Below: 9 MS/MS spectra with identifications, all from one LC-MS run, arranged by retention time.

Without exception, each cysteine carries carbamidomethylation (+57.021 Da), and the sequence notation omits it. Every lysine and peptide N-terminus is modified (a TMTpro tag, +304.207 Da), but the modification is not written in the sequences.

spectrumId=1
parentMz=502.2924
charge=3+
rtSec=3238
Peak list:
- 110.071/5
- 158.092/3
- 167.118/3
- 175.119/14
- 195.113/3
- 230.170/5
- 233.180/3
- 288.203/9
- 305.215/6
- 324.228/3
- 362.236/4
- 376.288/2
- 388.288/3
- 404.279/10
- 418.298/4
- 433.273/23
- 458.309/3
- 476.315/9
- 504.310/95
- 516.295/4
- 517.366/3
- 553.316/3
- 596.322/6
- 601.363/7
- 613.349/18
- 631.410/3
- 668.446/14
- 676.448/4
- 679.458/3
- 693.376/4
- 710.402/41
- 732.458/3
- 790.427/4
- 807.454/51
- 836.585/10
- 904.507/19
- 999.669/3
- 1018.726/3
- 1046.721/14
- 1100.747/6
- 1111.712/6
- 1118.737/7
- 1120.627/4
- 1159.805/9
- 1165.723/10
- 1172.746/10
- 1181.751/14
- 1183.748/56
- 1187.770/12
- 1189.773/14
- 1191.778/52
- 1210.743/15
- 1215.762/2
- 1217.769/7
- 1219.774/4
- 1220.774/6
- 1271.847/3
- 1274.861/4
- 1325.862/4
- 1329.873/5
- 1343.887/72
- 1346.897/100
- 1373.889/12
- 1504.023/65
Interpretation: GAAPPPPPPMIR (prob. 99%)
Monoisotopic mass: 1503.8556 Da
Explained peaks: 158.092 is y1-NH3, 175.119 is y1, 288.203 is y2, 305.215 is whole tag, 362.236 is b1, 433.273 is b2, 476.315 is a3, 504.310 is b3, 516.295 is y4, 596.322 is y5-NH3, 601.363 is b4, 613.349 is y5, 693.376 is y6-NH3, 710.402 is y6, 790.427 is y7-NH3, 807.454 is y7, 904.507 is y8

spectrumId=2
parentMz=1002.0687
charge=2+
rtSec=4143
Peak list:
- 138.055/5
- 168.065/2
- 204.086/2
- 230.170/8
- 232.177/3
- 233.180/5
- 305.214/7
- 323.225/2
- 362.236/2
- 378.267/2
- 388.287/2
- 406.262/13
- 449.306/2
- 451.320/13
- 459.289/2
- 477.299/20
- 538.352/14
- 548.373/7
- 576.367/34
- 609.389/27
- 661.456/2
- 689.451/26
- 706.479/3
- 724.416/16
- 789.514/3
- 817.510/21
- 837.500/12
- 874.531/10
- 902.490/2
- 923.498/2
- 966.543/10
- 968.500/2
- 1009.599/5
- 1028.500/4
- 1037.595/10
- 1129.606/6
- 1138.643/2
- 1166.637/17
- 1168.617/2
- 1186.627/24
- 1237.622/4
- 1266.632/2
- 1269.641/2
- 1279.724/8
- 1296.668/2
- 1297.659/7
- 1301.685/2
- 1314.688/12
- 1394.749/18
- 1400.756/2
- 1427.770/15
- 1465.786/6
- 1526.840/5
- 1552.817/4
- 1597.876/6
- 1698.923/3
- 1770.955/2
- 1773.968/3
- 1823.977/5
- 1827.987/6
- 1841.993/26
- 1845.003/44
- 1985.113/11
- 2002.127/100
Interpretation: TAVLQGYEIDASK (prob. 99%)
Monoisotopic mass: 2002.1232 Da
Explained peaks: 305.214 is whole tag, 378.267 is a1, 406.262 is b1, 449.306 is a2, 451.320 is y1, 459.289 is b2-H2O, 477.299 is b2, 538.352 is y2, 548.373 is a3, 576.367 is b3, 609.389 is y3, 661.456 is a4, 689.451 is b4, 724.416 is y4, 789.514 is a5, 817.510 is b5, 837.500 is y5, 874.531 is b6, 966.543 is y6, 1009.599 is a7, 1037.595 is b7, 1129.606 is y7, 1138.643 is a8, 1166.637 is b8, 1168.617 is y8-H2O, 1186.627 is y8, 1279.724 is b9, 1296.668 is y9-H2O, 1297.659 is y9-NH3, 1314.688 is y9, 1394.749 is b10, 1427.770 is y10, 1465.786 is b11, 1526.840 is y11, 1552.817 is b12, 1597.876 is y12

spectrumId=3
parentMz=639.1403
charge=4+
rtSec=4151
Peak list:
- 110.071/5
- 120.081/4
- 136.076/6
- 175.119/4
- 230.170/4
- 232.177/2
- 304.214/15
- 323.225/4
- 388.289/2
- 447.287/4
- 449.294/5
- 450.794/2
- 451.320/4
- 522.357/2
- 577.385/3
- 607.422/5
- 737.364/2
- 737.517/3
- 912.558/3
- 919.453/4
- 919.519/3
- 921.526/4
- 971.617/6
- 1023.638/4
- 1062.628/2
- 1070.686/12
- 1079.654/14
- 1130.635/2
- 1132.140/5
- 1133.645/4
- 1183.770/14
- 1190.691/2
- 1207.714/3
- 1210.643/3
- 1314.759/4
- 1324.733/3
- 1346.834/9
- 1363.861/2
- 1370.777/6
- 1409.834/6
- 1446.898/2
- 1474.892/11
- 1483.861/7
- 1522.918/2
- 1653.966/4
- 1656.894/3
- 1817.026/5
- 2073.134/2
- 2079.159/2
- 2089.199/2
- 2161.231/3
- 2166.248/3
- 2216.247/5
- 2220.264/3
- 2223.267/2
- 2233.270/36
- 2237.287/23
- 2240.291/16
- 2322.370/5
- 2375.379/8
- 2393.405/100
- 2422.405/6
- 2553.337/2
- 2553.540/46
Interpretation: KYAVLYQPLFDKR (prob. 99%)
Monoisotopic mass: 2552.5301 Da
Explained peaks: 120.081 is imm(F), 136.076 is imm(Y), 175.119 is y1, 304.214 is y2(2+), 450.794 is b2(2+), 607.422 is y2, 737.517 is b1, 971.617 is b3, 1062.628 is y6-NH3, 1070.686 is b4, 1079.654 is y6, 1183.770 is b5, 1190.691 is y7-NH3, 1207.714 is y7, 1346.834 is b6, 1370.777 is y8, 1446.898 is a7, 1474.892 is b7, 1483.861 is y9, 1653.966 is y11, 1817.026 is y12, 2553.540 is parent

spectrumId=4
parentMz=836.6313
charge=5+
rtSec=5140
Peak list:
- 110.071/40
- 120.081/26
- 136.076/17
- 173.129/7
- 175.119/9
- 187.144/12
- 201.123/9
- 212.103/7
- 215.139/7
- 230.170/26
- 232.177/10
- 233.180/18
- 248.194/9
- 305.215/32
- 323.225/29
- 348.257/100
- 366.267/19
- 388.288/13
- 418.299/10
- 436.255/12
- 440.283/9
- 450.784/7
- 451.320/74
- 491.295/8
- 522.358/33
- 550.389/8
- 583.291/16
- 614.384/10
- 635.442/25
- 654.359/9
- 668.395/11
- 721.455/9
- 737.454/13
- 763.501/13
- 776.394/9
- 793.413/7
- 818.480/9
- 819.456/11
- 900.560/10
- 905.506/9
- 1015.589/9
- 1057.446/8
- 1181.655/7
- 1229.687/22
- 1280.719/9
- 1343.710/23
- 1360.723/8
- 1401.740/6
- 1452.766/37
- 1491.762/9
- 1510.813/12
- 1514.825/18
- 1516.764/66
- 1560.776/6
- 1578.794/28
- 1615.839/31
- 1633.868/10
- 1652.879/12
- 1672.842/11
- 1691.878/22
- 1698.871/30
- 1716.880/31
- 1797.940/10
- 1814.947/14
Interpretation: MM[+15.9949]VDKDGDVTVTNDGATILSMMDVDHQIAK (prob. 98%)
Monoisotopic mass: 4178.1189 Da
Protein's organism: Rattus norvegicus
Explained peaks: 110.071 is imm(H), 173.129 is internal VT-CO, 187.144 is internal TI-CO, 201.123 is internal VT, 215.139 is internal TI, 305.215 is whole tag, 436.255 is b1, 450.784 is y5(2+), 451.320 is y1, 522.358 is y2, 583.291 is b2, 635.442 is y3, 654.359 is a3, 763.501 is y4, 900.560 is y5, 1015.589 is y6, 1229.687 is b5, 1280.719 is b6-CH4SO, 1360.723 is y9, 1401.740 is b7, 1452.766 is b8-CH4SO, 1491.762 is y10, 1516.764 is b8, 1560.776 is y11-H2O, 1578.794 is y11, 1615.839 is b9, 1652.879 is b10-CH4SO, 1691.878 is y12, 1698.871 is b10-H2O, 1716.880 is b10, 1797.940 is b11-H2O

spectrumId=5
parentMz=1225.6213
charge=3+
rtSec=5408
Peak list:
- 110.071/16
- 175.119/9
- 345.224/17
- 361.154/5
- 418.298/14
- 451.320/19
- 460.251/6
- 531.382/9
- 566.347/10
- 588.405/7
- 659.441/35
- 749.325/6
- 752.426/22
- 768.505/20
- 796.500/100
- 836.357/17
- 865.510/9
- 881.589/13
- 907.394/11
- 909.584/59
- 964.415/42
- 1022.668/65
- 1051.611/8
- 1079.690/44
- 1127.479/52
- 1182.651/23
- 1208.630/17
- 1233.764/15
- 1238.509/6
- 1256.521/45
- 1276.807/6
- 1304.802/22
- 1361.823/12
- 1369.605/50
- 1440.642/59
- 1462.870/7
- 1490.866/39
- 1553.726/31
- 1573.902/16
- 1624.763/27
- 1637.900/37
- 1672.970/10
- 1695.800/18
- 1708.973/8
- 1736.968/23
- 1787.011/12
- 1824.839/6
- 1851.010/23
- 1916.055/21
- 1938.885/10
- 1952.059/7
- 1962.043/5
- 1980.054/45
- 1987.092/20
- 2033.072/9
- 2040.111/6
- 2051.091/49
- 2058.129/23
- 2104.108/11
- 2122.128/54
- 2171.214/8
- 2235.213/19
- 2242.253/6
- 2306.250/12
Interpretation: ILGAHILGPGAGEM[+15.9949]VNEAALALEYGASCEDVAR (prob. 99%)
Monoisotopic mass: 3673.8405 Da
Protein's organism: Rattus norvegicus
Explained peaks: 110.071 is imm(H), 175.119 is y1, 345.224 is y3, 361.154 is internal M[+15.9949]VN, 418.298 is b1, 460.251 is y4, 531.382 is b2, 588.405 is b3, 659.441 is b4, 749.325 is y6, 768.505 is a5, 796.500 is b5, 836.357 is y7, 881.589 is a6, 907.394 is y8, 909.584 is b6, 964.415 is y9, 1022.668 is b7, 1079.690 is b8, 1127.479 is y10, 1233.764 is b10, 1238.509 is y11-H2O, 1256.521 is y11, 1276.807 is a11, 1304.802 is b11, 1361.823 is b12, 1369.605 is y12, 1440.642 is y13, 1462.870 is a13, 1490.866 is b13, 1553.726 is y14, 1573.902 is b14-CH4SO, 1624.763 is y15, 1637.900 is b14, 1672.970 is b15-CH4SO, 1695.800 is y16, 1708.973 is a15, 1736.968 is b15, 1787.011 is b16-CH4SO, 1824.839 is y17, 1851.010 is b16, 1916.055 is b17-CH4SO, 1938.885 is y18, 1952.059 is a17, 1962.043 is b17-H2O, 1980.054 is b17, 1987.092 is b18-CH4SO, 2033.072 is b18-H2O, 2051.091 is b18, 2058.129 is b19-CH4SO, 2104.108 is b19-H2O, 2122.128 is b19, 2171.214 is b20-CH4SO, 2235.213 is b20, 2242.253 is b21-CH4SO, 2306.250 is b21

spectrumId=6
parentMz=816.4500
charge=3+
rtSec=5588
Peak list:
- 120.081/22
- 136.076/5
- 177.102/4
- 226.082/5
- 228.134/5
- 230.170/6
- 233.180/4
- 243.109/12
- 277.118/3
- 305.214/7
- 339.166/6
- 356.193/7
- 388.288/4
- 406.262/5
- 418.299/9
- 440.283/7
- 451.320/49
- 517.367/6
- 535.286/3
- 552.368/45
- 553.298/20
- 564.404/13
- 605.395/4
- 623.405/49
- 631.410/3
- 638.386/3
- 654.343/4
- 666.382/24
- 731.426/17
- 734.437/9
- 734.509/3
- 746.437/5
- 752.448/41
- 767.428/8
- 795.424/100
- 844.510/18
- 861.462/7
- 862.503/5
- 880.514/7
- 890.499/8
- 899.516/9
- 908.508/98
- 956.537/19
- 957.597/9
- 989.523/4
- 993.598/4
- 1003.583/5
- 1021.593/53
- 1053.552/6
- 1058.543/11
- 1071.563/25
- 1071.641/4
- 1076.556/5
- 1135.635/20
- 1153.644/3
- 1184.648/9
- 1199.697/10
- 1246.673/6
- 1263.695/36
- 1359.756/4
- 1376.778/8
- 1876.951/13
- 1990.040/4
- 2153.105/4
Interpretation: TM[+15.9949]LELLNQLDGFEATK (prob. 99%)
Monoisotopic mass: 2446.3275 Da
Protein's organism: Rattus norvegicus
Explained peaks: 120.081 is imm(F), 228.134 is internal LN, 243.109 is internal NQ, 277.118 is internal FE, 305.214 is whole tag, 356.193 is internal LNQ, 406.262 is b1, 451.320 is y1, 535.286 is b2-H2O, 552.368 is y2, 553.298 is b2, 605.395 is y3-H2O, 623.405 is y3, 638.386 is a3, 666.382 is b3, 731.426 is b4-CH4SO, 734.437 is y4-H2O, 752.448 is y4, 767.428 is a4, 795.424 is b4, 844.510 is b5-CH4SO, 880.514 is a5, 890.499 is b5-H2O, 899.516 is y5, 908.508 is b5, 956.537 is y6, 957.597 is b6-CH4SO, 993.598 is a6, 1003.583 is b6-H2O, 1021.593 is b6, 1053.552 is y7-H2O, 1071.563 is y7, 1071.641 is b7-CH4SO, 1135.635 is b7, 1184.648 is y8, 1199.697 is b8-CH4SO, 1246.673 is b8-NH3, 1263.695 is b8, 1359.756 is b9-NH3, 1376.778 is b9

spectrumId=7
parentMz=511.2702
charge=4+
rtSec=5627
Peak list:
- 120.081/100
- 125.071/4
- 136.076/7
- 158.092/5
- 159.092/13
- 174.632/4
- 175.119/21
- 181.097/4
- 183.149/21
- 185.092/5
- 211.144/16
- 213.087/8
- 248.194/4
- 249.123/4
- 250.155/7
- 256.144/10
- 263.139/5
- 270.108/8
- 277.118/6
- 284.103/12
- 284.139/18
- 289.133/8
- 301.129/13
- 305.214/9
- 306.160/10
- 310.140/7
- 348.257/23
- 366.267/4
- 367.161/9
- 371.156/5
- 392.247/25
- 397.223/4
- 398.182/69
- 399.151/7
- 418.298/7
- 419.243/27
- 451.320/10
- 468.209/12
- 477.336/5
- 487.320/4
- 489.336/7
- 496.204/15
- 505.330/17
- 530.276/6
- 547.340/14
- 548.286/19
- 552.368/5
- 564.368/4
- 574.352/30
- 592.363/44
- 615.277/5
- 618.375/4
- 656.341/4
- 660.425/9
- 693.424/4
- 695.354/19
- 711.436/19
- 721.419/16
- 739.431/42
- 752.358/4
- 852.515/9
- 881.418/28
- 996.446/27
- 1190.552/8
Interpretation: SISFIPPDGEFELMR (prob. 99%)
Monoisotopic mass: 2041.0515 Da
Protein's organism: Rattus norvegicus
Explained peaks: 120.081 is imm(F), 158.092 is y1-NH3, 175.119 is y1, 183.149 is internal IP-CO, 185.092 is internal PD-CO, 211.144 is internal IP, 213.087 is internal PD, 249.123 is internal EF-CO, 270.108 is internal PDG, 277.118 is internal EF, 289.133 is y2-NH3, 305.214 is whole tag, 306.160 is y2, 310.140 is internal PPD, 367.161 is internal PPDG, 392.247 is b1, 399.151 is internal PDGE, 419.243 is y3, 477.336 is a2, 487.320 is b2-H2O, 496.204 is internal PPDGE, 505.330 is b2, 530.276 is y4-H2O, 548.286 is y4, 564.368 is a3, 574.352 is b3-H2O, 592.363 is b3, 695.354 is y5, 711.436 is a4, 721.419 is b4-H2O, 739.431 is b4, 852.515 is b5, 881.418 is y7, 996.446 is y8, 1190.552 is y10

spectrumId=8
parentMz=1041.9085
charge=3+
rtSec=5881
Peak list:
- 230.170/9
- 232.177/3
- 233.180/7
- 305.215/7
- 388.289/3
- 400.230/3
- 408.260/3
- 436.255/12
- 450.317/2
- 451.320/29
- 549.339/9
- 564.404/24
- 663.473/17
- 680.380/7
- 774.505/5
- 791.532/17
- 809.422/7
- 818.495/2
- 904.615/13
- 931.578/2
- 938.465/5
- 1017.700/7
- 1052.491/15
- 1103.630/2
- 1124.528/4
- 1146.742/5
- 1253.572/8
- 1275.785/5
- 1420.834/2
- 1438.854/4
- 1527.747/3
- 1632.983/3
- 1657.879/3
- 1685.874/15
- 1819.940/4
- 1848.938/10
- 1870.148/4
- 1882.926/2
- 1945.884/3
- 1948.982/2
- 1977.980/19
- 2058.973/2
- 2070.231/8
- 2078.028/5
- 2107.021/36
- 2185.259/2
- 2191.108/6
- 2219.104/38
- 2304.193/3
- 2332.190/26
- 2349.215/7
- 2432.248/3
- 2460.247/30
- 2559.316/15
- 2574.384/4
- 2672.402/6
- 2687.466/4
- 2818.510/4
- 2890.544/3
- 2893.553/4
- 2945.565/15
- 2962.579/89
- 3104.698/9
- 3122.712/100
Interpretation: MLMEEDAEKYEELLQVIK (prob. 99%)
Monoisotopic mass: 3122.7065 Da
Protein's organism: Rattus norvegicus
Explained peaks: 305.215 is whole tag, 408.260 is a1, 436.255 is b1, 451.320 is y1, 549.339 is b2, 564.404 is y2, 663.473 is y3, 680.380 is b3, 774.505 is y4-NH3, 791.532 is y4, 809.422 is b4, 904.615 is y5, 938.465 is b5, 1017.700 is y6, 1124.528 is b7, 1146.742 is y7, 1253.572 is b8, 1275.785 is y8, 1420.834 is y9-H2O, 1438.854 is y9, 1657.879 is a9, 1685.874 is b9, 1848.938 is b10, 1977.980 is b11, 2107.021 is b12

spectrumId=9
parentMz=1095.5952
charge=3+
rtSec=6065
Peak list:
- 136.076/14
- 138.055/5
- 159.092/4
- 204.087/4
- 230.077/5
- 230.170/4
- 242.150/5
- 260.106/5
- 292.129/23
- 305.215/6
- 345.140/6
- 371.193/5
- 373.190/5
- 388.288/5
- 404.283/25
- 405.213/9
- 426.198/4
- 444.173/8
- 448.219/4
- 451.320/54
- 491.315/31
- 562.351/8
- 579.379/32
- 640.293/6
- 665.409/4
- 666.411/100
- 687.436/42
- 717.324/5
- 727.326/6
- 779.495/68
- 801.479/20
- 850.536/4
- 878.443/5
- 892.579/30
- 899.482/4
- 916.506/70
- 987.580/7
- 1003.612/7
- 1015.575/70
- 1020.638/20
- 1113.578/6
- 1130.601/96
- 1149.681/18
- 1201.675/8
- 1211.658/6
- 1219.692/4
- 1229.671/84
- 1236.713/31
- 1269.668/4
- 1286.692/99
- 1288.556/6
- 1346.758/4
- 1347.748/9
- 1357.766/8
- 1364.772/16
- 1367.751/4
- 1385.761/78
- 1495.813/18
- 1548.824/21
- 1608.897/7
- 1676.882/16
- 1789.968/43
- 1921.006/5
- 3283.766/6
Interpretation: VSPVNDVDVGVYQLMQSEQLLSQK (prob. 99%)
Monoisotopic mass: 3283.7619 Da
Explained peaks: 136.076 is imm(Y), 230.077 is internal ND, 242.150 is internal QL, 260.106 is internal MQ, 292.129 is internal YQ, 305.215 is whole tag, 345.140 is internal QSE, 371.193 is internal EQL, 373.190 is internal QLM, 404.283 is b1, 405.213 is internal YQL, 426.198 is internal PVND, 444.173 is internal NDVD, 448.219 is internal GVYQ, 451.320 is y1, 491.315 is b2, 562.351 is y2-NH3, 579.379 is y2, 640.293 is internal PVNDVD, 666.411 is y3, 687.436 is b4, 779.495 is y4, 801.479 is b5, 892.579 is y5, 899.482 is b6-NH3, 916.506 is b6, 987.580 is a7, 1003.612 is y6-NH3, 1015.575 is b7, 1020.638 is y6, 1113.578 is b8-NH3, 1130.601 is b8, 1149.681 is y7, 1201.675 is a9, 1211.658 is b9-H2O, 1219.692 is y8-NH3, 1229.671 is b9, 1236.713 is y8, 1269.668 is b10-NH3, 1286.692 is b10, 1346.758 is y9-H2O, 1347.748 is y9-NH3, 1357.766 is a11, 1364.772 is y9, 1367.751 is b11-H2O, 1385.761 is b11, 1495.813 is y10, 1548.824 is b12, 1608.897 is y11, 1676.882 is b13, 1789.968 is b14, 1921.006 is b15

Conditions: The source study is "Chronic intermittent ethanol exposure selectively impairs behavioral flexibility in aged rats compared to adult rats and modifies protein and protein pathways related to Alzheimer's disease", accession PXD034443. Organism: Rattus norvegicus. The digest was prepared with trypsin. Instrument for these spectra: Q Exactive HF.